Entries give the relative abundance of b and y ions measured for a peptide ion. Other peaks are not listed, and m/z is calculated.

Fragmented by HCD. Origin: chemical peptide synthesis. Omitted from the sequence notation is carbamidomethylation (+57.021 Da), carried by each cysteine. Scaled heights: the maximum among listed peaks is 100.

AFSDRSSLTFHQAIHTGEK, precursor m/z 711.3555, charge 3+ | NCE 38
[1112.537, 100] (b10)
[147.113, 71] (y1)
[434.225, 65] (y4)
[689.331, 62] (b12^2)
[571.283, 54] (y5)
[965.469, 50] (b9)
[724.849, 34] (b13^2)
[755.405, 34] (y7)
[625.302, 32] (b11^2)
[883.463, 31] (y8)
[864.421, 29] (b8)
[333.177, 25] (y3)
[276.155, 24] (y2)
[684.367, 12] (y6)
[751.337, 12] (b7)
[1020.522, 12] (y9)
[781.392, 9] (b14^2)
[510.765, 7] (y9^2)

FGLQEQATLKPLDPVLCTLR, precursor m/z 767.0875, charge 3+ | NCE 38
[858.487, 100] (y7)
[1183.650, 52] (y10)
[205.097, 18] (b2)
[662.365, 17] (y5)
[973.514, 14] (y8)
[175.119, 13] (y1)
[549.281, 10] (y4)
[1311.745, 9] (y11)
[318.181, 7] (b3)
[761.434, 6] (y6)
[1086.598, 5] (y9)
[446.240, 4] (b4)
[656.376, 4] (y11^2)
[429.747, 4] (y7^2)
[592.329, 3] (y10^2)
[389.251, 3] (y3)
[1424.829, 3] (y12)
[288.203, 3] (y2)
[1525.877, 2] (y13)
[575.282, 2] (b5)
[703.341, 2] (b6)

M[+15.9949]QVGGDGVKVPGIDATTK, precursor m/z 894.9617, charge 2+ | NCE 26
[802.430, 100] (y8)
[987.493, 63] (b10)
[604.240, 29] (b6)
[757.415, 28] (y16^2)
[1185.684, 27] (y12)
[901.499, 25] (y9)
[375.170, 24] (b3)
[420.245, 21] (y4)
[1414.754, 20] (y15)
[276.101, 18] (b2)
[1029.594, 15] (y10)
[1369.678, 9] (b14)
[248.160, 8] (y2)
[1440.715, 7] (b15)
[535.272, 6] (y5)
[349.208, 5] (y3)
[147.113, 4] (y1)

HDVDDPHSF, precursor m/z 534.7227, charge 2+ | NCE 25
[582.215, 100] (b5)
[487.230, 62] (y4)
[408.667, 14] (b7^2)
[253.093, 14] (b2)
[452.183, 12] (b8^2)
[816.352, 7] (y7)
[931.379, 7] (y8)
[679.268, 5] (b6)
[166.086, 4] (y1)
[390.177, 4] (y3)
[467.188, 3] (b4)
[253.118, 3] (y2)
[352.162, 3] (b3)
[602.257, 2] (y5)
[717.284, 1] (y6)

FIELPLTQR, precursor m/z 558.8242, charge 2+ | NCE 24
[614.362, 100] (y5)
[856.489, 72] (y7)
[390.202, 55] (b3)
[261.160, 50] (b2)
[727.446, 24] (y6)
[503.286, 15] (b4)
[307.685, 9] (y5^2)
[404.225, 3] (y3)
[485.290, 3] (y8^2)
[364.227, 3] (y6^2)
[517.309, 2] (y4)
[969.573, 2] (y8)
[428.748, 2] (y7^2)
[303.178, 1] (y2)
[175.119, 1] (y1)
[600.339, 1] (b5)
[713.423, 1] (b6)
[814.471, 1] (b7)
[942.529, 1] (b8)

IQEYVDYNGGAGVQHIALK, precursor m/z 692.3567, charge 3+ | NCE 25
[917.460, 100] (y17^2)
[242.150, 80] (b2)
[852.939, 41] (y16^2)
[771.407, 38] (y15^2)
[721.873, 37] (y14^2)
[371.193, 26] (b3)
[664.359, 17] (y13^2)
[147.113, 16] (y1)
[748.351, 15] (b6)
[331.234, 14] (y3)
[908.437, 14] (b17^2)
[633.324, 12] (b5)
[981.489, 11] (y18^2)
[1050.605, 10] (y11)
[582.828, 9] (y12^2)
[534.256, 9] (b4)
[525.806, 6] (y11^2)
[260.197, 6] (y2)
[581.377, 5] (y5)
[497.296, 4] (y10^2)
[444.318, 4] (y4)

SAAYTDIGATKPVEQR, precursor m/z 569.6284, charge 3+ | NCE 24
[774.904, 100] (y14^2)
[739.386, 59] (y13^2)
[657.854, 54] (y12^2)
[159.076, 32] (b2)
[230.114, 17] (b3)
[607.330, 12] (y11^2)
[549.817, 9] (y10^2)
[493.275, 8] (y9^2)
[628.341, 7] (y5)
[810.423, 3] (y15^2)
[393.177, 3] (b4)
[303.178, 3] (y2)
[985.543, 2] (y9)
[857.484, 1] (y7)
[314.674, 1] (y5^2)
[756.436, 1] (y6)
[464.764, 1] (y8^2)
[928.521, 1] (y8)
[609.251, 1] (b6)
[722.336, 1] (b7)
[494.225, 1] (b5)
[175.119, 1] (y1)
[378.722, 1] (y6^2)
[779.357, 1] (b8)
[531.289, 1] (y4)

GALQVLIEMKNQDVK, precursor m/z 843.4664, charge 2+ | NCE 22
[246.181, 100] (y2)
[991.488, 74] (y8)
[1440.752, 61] (b13)
[1217.656, 60] (y10)
[1104.572, 54] (y9)
[603.310, 52] (y5)
[469.277, 47] (b5)
[862.445, 41] (y7)
[695.445, 40] (b7)
[582.361, 40] (b6)
[722.895, 38] (y12^2)
[779.437, 33] (y13^2)
[1316.724, 30] (y11)
[770.414, 29] (b14^2)
[824.488, 18] (b8)
[147.113, 17] (y1)
[370.208, 16] (b4)
[955.528, 15] (b9)
[242.150, 15] (b3)
[731.405, 10] (y6)
[658.866, 10] (y11^2)
[720.879, 9] (b13^2)
[609.332, 9] (y10^2)

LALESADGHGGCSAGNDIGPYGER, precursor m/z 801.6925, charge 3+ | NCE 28
[678.321, 100] (y6)
[185.128, 58] (b2)
[988.911, 50] (y20^2)
[1109.974, 41] (y22^2)
[1053.432, 38] (y21^2)
[791.405, 33] (y7)
[621.299, 26] (y5)
[298.213, 20] (b3)
[1077.496, 20] (y10)
[1145.493, 17] (y23^2)
[806.836, 15] (b17^2)
[906.432, 14] (y8)
[945.395, 14] (y19^2)
[852.363, 13] (y17^2)
[427.255, 12] (b4)
[361.183, 10] (y3)
[909.877, 10] (y18^2)
[311.153, 7] (y5^2)
[175.119, 6] (y1)
[1020.474, 6] (y9)
[1509.639, 6] (y15)
[823.852, 6] (y16^2)
[1235.565, 4] (y12)
[1148.533, 4] (y11)
[339.664, 4] (y6^2)
[749.323, 4] (b16^2)
[524.246, 3] (y4)
[1168.505, 3] (b12)
[514.287, 3] (b5)
[1612.666, 3] (b17)
[1452.617, 3] (y14)
[628.272, 3] (b13^2)
[1383.596, 3] (b15)
[304.162, 2] (y2)
[1326.574, 2] (b14)
[1255.537, 2] (b13)
[396.206, 2] (y7^2)
[1008.474, 2] (b11)
[692.302, 2] (b15^2)
[663.791, 2] (b14^2)
[700.351, 2] (b7)
[1395.596, 2] (y13)
[584.756, 1] (b12^2)
[894.432, 1] (b9)
[574.770, 1] (y11^2)
[585.324, 1] (b6)
[863.378, 1] (b18^2)

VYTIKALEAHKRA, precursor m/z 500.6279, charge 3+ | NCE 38
[512.307, 100] (y9^2)
[895.511, 89] (y8)
[824.474, 56] (y7)
[711.390, 42] (y6)
[582.347, 41] (y5)
[1023.606, 38] (y9)
[511.310, 32] (y4)
[619.372, 26] (y11^2)
[374.251, 25] (y3)
[263.139, 25] (b2)
[448.259, 24] (y8^2)
[568.849, 21] (y10^2)
[256.159, 20] (y4^2)
[700.904, 18] (y12^2)
[412.741, 16] (y7^2)
[291.677, 14] (y5^2)
[246.156, 11] (y2)
[364.187, 10] (b3)
[356.198, 5] (y6^2)
[495.287, 5] (b9^2)
[1136.690, 5] (y10)

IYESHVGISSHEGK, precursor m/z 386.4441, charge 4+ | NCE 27
[644.300, 100] (y6)
[569.286, 95] (y11^2)
[814.405, 80] (y8)
[477.228, 74] (y13^3)
[633.807, 73] (y12^2)
[913.474, 40] (y9)
[525.770, 38] (y10^2)
[557.268, 36] (y5)
[204.134, 33] (y2)
[470.236, 33] (y4)
[322.654, 32] (y6^2)
[407.706, 28] (y8^2)
[333.177, 26] (y3)
[379.860, 24] (y11^3)
[350.849, 23] (y10^3)
[235.622, 18] (y4^2)
[457.241, 18] (y9^2)
[422.874, 16] (y12^3)
[757.384, 12] (y7)
[279.138, 11] (y5^2)
[277.155, 9] (b2)
[786.378, 8] (b7)
[147.113, 7] (y1)
[379.196, 7] (y7^2)
[493.229, 4] (b4)
[630.288, 3] (b5)
[315.648, 3] (b5^2)
[393.693, 1] (b7^2)
[167.092, 1] (y3^2)
[1050.533, 1] (y10)

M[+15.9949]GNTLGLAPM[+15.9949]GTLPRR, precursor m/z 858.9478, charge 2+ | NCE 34
[175.119, 100] (y1)
[319.107, 24] (b3)
[205.064, 24] (b2)
[420.155, 21] (b4)
[785.430, 17] (y15^2)
[428.273, 14] (y3)
[699.426, 13] (y6)
[541.357, 6] (y4)
[943.514, 6] (y8)
[1014.551, 6] (y9)
[1184.657, 6] (y11)
[774.381, 5] (b8)

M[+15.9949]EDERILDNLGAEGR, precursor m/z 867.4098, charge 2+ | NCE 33
[671.857, 100] (y12^2)
[716.369, 55] (y7)
[232.140, 20] (y2)
[607.336, 15] (y11^2)
[729.371, 14] (y13^2)
[1018.451, 13] (b8)
[944.480, 13] (y9)
[1057.564, 10] (y10)
[831.396, 9] (y8)
[175.119, 6] (y1)
[489.242, 6] (y5)
[793.892, 5] (y14^2)
[602.326, 3] (y6)
[1502.679, 2] (b13)
[361.183, 2] (y3)
[677.256, 2] (b5)
[432.220, 2] (y4)
[651.803, 1] (b11^2)
[1132.494, 1] (b9)
[566.751, 1] (b9^2)
[1302.599, 1] (b11)
[392.112, 1] (b3)
[903.424, 1] (b7)
[1373.637, 1] (b12)
[521.155, 1] (b4)